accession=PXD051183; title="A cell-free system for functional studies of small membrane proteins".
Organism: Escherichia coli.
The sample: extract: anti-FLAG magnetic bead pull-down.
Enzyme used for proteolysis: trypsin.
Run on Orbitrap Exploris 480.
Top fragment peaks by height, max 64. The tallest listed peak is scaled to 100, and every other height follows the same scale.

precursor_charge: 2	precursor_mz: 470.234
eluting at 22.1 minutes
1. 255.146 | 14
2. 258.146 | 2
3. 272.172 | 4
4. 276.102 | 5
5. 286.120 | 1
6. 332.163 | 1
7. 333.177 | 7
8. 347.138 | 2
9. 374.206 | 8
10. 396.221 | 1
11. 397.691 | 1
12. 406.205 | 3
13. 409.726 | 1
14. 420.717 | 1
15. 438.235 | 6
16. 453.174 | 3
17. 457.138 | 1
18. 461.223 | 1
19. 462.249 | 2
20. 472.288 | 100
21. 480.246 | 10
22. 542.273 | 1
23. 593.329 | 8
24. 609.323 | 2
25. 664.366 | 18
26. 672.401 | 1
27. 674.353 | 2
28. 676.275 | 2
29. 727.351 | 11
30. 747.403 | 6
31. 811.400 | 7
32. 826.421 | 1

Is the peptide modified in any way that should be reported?
Yes. What should be reported: oxidation on M3.

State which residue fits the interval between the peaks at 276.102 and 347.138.
The interval measures 71.036 and matches alanine (A), residue mass 71.037.

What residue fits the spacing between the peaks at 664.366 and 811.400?
The spacing comes out at 147.034. That corresponds to methionine (M) with oxidation, residue mass 147.035.

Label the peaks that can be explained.
333.177 = y3 +GEK, 480.246 = y4 +F, 593.329 = y5 +L, 664.366 = y6 +A, 811.400 = y7 +M[+15.9949], 406.205 = y7^2, 276.102 = b3 +GAM[+15.9949], 347.138 = b4 +A, 258.146 = y2-H2O, 747.403 = y7-CH4SO, 374.206 = y7-CH4SO^2, 397.691 = y7-NH3^2, 396.221 = b5-CH4SO, 438.235 = p-CH4SO^2, 461.223 = p-H2O^2, 332.163 = internal M[+15.9949]AL

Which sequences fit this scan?
GAM[+15.9949]ALFGEK
Estimated confidence: 0.99